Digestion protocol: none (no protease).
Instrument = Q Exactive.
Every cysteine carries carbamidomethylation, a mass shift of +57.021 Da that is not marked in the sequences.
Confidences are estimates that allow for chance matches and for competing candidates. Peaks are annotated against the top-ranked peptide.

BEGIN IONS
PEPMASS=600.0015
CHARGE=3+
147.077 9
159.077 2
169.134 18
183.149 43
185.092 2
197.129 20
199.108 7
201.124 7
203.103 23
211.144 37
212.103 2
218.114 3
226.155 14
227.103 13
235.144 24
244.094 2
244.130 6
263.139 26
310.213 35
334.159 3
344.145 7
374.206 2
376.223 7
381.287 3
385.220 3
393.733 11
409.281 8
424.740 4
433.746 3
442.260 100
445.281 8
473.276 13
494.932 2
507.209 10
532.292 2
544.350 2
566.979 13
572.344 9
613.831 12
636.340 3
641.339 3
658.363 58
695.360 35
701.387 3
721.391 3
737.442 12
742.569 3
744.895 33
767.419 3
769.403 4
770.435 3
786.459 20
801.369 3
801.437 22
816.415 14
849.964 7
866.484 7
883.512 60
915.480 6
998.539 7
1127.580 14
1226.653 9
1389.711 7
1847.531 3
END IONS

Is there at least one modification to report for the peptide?
No, nothing to report.

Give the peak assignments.
ion	m/z
y(1)	147.077
y(2)	218.114
y(6)	658.363
y(7)	786.459
y(7)²⁺	393.733
y(8)	883.512
y(8)²⁺	442.260
y(9)	998.539
y(10)	1127.580
y(11)	1226.653
y(11)²⁺	613.831
y(12)	1389.711
y(12)²⁺	695.360
y(13)²⁺	744.895
y(14)²⁺	801.437
y(15)²⁺	849.964
y(15)³⁺	566.979
b(2)	197.129
b(3)	310.213
b(4)	409.281
b(5)	572.344
b(8)	915.480
y(6)-NH3	641.339
y(7)-NH3²⁺	385.220
y(8)-NH3	866.484
y(8)-NH3²⁺	433.746
a(2)	169.134
a(4)	381.287
a(5)	544.350
internal PL-CO	183.149
internal PL	211.144
internal PK	226.155
internal VY-CO	235.144
internal VY	263.139
internal VED	344.145
internal LVY	376.223
internal PLVY	473.276
internal YVED	507.209
internal PLVYVE	701.387

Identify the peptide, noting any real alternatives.
VPLVYVEDPKGNRIAQ, 0.99